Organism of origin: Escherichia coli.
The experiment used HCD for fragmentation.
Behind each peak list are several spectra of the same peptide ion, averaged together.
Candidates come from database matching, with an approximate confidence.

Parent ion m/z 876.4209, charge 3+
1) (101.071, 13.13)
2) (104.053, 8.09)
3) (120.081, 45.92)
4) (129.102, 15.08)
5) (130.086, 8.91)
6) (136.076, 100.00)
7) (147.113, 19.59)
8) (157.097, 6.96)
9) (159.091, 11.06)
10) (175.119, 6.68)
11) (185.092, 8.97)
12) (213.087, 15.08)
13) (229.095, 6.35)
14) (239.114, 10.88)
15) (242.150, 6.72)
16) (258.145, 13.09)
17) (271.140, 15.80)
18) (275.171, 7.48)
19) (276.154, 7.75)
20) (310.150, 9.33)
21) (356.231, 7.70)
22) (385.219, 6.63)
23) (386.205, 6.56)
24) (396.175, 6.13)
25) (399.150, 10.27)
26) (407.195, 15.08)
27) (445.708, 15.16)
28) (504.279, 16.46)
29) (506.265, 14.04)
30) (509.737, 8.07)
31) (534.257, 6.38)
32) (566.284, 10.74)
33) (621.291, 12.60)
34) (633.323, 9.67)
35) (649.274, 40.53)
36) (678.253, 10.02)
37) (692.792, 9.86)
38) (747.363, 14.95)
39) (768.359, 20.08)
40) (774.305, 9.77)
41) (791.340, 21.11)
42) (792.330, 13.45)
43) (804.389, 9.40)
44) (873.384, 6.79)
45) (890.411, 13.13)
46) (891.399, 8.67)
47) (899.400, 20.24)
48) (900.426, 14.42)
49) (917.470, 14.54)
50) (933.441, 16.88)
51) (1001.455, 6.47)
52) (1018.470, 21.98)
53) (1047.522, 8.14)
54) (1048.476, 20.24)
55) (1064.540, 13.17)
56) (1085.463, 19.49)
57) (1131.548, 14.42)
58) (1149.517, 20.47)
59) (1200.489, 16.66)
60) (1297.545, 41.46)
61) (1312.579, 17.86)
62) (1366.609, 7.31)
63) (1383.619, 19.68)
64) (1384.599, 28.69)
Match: MGM(ox)DLNLVQLIAYTDWNETQQK
Chance of being right: 75%
Close rivals: M(ox)GMDLNLVQLIAYTDWNETQQK 25%
What each peak is, taking the likeliest candidate: immonium Q = 101.07, immonium M = 104.05, y1-H2O = 129.10, y1-NH3 = 130.09, immonium Y = 136.08, y1 = 147.11, immonium W = 159.09, QL internal = 242.15, y2-NH3 = 258.15, y2 = 275.17, y3-H2O = 385.22, y3-NH3 = 386.21, y4 = 504.28, y5 = 633.32, b6 = 678.25, y6 = 747.36, b7 = 791.34, b7 13C = 792.33, b8-NH3 = 873.38, b8 = 890.41, y7 = 933.44, b9 = 1018.47, y8 = 1048.48, b10 = 1131.55, y9 = 1149.52, y10 = 1312.58, y11 = 1383.62, y11 13C = 1384.60